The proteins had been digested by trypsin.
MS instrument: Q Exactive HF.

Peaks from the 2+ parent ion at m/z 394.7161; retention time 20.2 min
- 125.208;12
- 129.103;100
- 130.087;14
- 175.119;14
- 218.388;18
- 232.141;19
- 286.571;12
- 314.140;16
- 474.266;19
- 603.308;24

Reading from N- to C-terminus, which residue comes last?
Arginine (R).

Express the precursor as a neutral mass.
787.418 Da, i.e. (m/z − 1.00728) × 2.

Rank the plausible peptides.
KGEEIGR
P(correct): 99%
Not ruled out: none

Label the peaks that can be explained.
175.12 -> y1, 232.14 -> y2, 474.27 -> y4, 603.31 -> y5

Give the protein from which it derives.
Uncharacterized protein (CNMCM8927_008205, A0AAN5YVF2, Aspergillus lentulus), residues 230 to 236 (other genes whose proteins hold it: 3).